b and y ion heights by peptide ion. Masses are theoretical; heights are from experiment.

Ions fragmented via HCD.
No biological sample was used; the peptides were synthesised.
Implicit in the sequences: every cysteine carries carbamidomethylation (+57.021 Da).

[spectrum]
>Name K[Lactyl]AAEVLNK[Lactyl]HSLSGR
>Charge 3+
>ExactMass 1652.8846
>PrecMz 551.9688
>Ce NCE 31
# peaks
691.873[100] "y12 2+"
656.347[70] "y6"
656.354[70] "y11 2+"
272.160[51] "b2"
727.392[47] "y13 2+"
519.289[47] "y5"
343.198[38] "b3"
542.299[37] "y9 2+"
591.833[32] "y10 2+"
970.506[28] "y8"
485.757[22] "y8 2+"
1083.591[19] "y9"
319.172[16] "y3"
856.464[13] "y7"
432.257[13] "y4"
328.677[10] "y6 2+"
428.735[8] "y7 2+"
472.240[8] "b4"
175.119[7] "y1"
232.140[6] "y2"
571.309[4] "b5"
1182.659[4] "y10"
798.436[3] "b7"
499.779[2] "b8 2+"
568.309[2] "b9 2+"
998.552[1] "b8"
1222.643[1] "b10"
1135.611[1] "b9"
668.367[1] "b11 2+"
611.825[1] "b10 2+"
1311.702[1] "y11"
342.700[1] "b6 2+"

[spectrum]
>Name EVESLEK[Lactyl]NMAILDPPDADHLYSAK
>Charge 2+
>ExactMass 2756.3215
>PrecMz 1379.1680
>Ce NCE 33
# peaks
1213.585[100] "y11"
718.388[12] "y6"
904.452[8] "y8"
1116.532[8] "y10"
1132.519[6] "b9"
687.320[6] "b6"
1328.612[5] "y12"
1001.479[4] "b8"
1441.696[4] "y13"
468.245[4] "y4"
1554.780[3] "y14"
581.329[3] "y5"
229.118[3] "b2"
558.277[2] "b5"
1019.479[2] "y9"
147.113[2] "y1"
305.182[2] "y3"
445.193[2] "b4"

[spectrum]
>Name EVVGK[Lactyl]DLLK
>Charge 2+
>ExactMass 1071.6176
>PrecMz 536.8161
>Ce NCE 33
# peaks
745.445[100] "y6"
844.514[62] "y7"
229.118[26] "b2"
147.113[16] "y1"
488.308[15] "y4"
688.424[11] "y5"
422.761[10] "y7 2+"
373.281[8] "y3"
260.197[8] "y2"
585.324[6] "b5"
373.226[3] "y6 2+"
344.716[2] "y5 2+"
328.187[1] "b3"
943.582[1] "y8"

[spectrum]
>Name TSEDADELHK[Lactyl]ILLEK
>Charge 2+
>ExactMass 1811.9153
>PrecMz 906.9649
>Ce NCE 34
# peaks
147.113[100] "y1"
276.155[66] "y2"
502.324[45] "y4"
1311.606[44] "b11"
1198.522[44] "b10"
389.239[43] "y3"
952.583[43] "y7"
1424.690[37] "b12"
189.087[36] "b2"
815.524[29] "y6"
433.157[29] "b4"
615.408[28] "y5"
1495.800[28] "y12"
998.406[26] "b9"
1065.667[24] "y8"
690.890[23] "y11 2+"
1194.709[20] "y9"
1309.736[17] "y10"
318.130[16] "b3"
599.765[13] "b10 2+"

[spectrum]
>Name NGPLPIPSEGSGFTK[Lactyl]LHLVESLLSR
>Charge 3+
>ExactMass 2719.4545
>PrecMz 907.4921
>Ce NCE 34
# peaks
1065.066[100] "y19 2+"
269.124[87] "b3"
1053.605[52] "y9"
916.546[31] "y8"
803.462[28] "y7"
1166.689[26] "y10"
1467.853[18] "y12"
575.351[18] "y5"
704.394[18] "y6"
1366.805[15] "y11"
908.502[13] "y16 2+"
1016.539[13] "y18 2+"
382.208[13] "b4"
175.119[11] "y1"
1170.134[9] "y21 2+"
479.261[7] "b5"
973.023[7] "y17 2+"
1671.943[6] "y14"
836.475[6] "y14 2+"
592.345[6] "b6"
262.151[6] "y2"
172.072[5] "b2"
375.235[5] "y3"
879.991[5] "y15 2+"
1614.921[4] "y13"
1815.996[4] "y16"
1121.608[4] "y20 2+"
734.430[3] "y12 2+"
488.319[3] "y4"
527.306[3] "y9 2+"
1554.780[3] "b15"
1945.039[2] "y17"
807.964[2] "y13 2+"
1758.975[2] "y15"
683.906[2] "y11 2+"

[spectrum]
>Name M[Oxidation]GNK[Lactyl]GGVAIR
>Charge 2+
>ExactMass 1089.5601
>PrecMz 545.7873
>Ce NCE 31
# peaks
572.352[100] "y6"
175.119[99] "y1"
319.107[40] "b3"
772.468[36] "y7"
359.240[36] "y3"
205.064[34] "b2"
288.203[19] "y2"
886.510[18] "y8"
515.330[17] "y5"
519.223[13] "b4"
458.309[10] "y4"
943.532[8] "y9"
386.737[5] "y7 2+"
402.189[4] "b8 2+"
803.372[4] "b8"
458.731[2] "b9 2+"
472.270[2] "y9 2+"
633.266[1] "b6"
732.334[1] "b7"

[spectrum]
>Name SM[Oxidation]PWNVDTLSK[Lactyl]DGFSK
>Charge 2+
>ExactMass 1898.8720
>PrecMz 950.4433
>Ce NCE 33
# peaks
1169.568[100] "y10"
147.113[73] "y1"
840.410[54] "y7"
1382.680[48] "y12"
1268.637[48] "y11"
1054.542[45] "y9"
438.235[35] "y4"
234.145[29] "y2"
553.262[26] "y5"
953.494[23] "y8"
235.075[21] "b2"
833.410[18] "y14 2+"
381.213[17] "y3"